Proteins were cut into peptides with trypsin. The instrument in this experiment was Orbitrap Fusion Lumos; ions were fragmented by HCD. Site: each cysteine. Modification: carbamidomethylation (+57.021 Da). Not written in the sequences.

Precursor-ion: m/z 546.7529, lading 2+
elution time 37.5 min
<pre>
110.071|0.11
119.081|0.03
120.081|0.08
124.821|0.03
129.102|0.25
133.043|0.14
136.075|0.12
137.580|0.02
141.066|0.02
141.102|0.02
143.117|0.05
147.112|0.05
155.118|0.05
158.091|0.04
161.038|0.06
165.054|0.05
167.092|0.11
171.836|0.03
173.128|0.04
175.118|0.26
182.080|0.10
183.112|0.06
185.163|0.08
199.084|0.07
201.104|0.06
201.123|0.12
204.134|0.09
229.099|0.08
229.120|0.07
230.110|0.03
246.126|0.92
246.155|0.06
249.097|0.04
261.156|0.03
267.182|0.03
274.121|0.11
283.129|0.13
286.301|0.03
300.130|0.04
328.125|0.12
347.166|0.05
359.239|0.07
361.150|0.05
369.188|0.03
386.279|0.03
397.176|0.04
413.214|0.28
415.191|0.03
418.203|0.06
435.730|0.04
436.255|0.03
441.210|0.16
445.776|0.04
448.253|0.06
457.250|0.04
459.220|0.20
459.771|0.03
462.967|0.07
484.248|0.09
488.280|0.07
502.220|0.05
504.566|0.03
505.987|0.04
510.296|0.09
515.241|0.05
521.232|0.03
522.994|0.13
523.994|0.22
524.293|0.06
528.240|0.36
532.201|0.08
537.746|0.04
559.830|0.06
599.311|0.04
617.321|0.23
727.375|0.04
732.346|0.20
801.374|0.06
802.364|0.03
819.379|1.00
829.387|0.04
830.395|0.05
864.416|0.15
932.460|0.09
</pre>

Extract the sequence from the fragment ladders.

In neutral form, the 2+ precursor at m/z 546.7529 has a mass of 1091.491 Da.

Take water plus a proton (19.018) as the start and read the y series from the C-terminus:
y1 175.118: +156.100 = R
y3 359.239: +184.121 = a mass that would fit A + L/I
y4 488.280: +129.041 = E
y5 617.321: +129.041 = E
y6 732.346: +115.025 = D
y7 819.379: +87.033 = S
y8 932.460: +113.081 = L/I
Subtract the last y ion from the whole peptide (MH+): 160.04 = C(+57.02)

b ladder as read from the N-terminus, with a proton (1.007) as the base:
b2 274.121: +273.114 = a mass that would fit C(+57.02) + L/I, or S + W
b3 361.150: +87.029 = S

Together the steps give CLSDEE[184.121]R, with each open stretch written as its mass. I and L are not distinguished.

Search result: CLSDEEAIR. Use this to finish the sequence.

184.121 Da is AI, whose residues add up to 184.121.
Total: 1091.492 Da calculated, 1091.491 Da from the precursor.

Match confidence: 0.99
Peak identities: 133.04 -> a1, 158.09 -> y1-NH3, 175.12 -> y1, 246.13 -> a2, 274.12 -> b2, 359.24 -> y3, 361.15 -> b3, 488.28 -> y4, 537.75 -> prec-H2O²⁺, 599.31 -> y5-H2O, 617.32 -> y5, 732.35 -> y6, 801.37 -> y7-H2O, 802.36 -> y7-NH3, 819.38 -> y7, 932.46 -> y8